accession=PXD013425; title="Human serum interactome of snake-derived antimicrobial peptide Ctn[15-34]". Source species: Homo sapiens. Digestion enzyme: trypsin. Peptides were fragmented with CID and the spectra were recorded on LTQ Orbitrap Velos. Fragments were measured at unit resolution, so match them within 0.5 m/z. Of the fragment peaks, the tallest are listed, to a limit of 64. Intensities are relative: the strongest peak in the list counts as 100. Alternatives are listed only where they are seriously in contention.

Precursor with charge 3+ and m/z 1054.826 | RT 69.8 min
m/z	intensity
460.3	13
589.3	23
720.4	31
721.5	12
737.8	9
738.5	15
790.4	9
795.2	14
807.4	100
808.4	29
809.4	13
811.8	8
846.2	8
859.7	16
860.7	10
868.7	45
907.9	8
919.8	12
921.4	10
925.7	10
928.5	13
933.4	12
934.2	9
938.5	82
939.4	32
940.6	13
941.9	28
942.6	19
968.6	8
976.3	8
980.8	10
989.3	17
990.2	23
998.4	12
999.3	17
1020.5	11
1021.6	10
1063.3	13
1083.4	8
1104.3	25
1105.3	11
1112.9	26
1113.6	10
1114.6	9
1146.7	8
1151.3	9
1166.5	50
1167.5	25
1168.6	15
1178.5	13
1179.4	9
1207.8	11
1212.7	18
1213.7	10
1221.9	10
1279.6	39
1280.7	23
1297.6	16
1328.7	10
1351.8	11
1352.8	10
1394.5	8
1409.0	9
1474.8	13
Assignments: y4 460.3 | y5 589.3 | y6 720.4 | y6 isotope 721.5 | y7-NH3 790.4 | y7 807.4 | y7 isotope 808.4 | b14++ 811.8 | b15++ 868.7 | y8-NH3 921.4 | y8 938.5 | y8 isotope 939.4 | y9-NH3 1020.5 | b18++ 1063.3 | b19++ 1112.9 | b10 1146.7 | y10 1166.5 | y10 isotope 1167.5 | y21++ 1207.8 | b21-H2O++ 1212.7 | b21++ 1221.9 | y11 1279.6 | y11 isotope 1280.7 | b23++ 1351.8 | b24++ 1409.0 | b13 1474.8
Proposed peptide: FPLYNLGFGHNVDFNFLEVMSMENNGR via the M+1 peak [85%]; else another sequence or form [15%]
Mods: none | Formula: C143H205N37O41S2 | Theoretical neutral mass: 3160.4535 Da | Source protein: Inter-alpha-trypsin inhibitor heavy chain H1 (ITIH1, P19827) | Precursor neutral mass: 3161.456 Da (M+1 peak)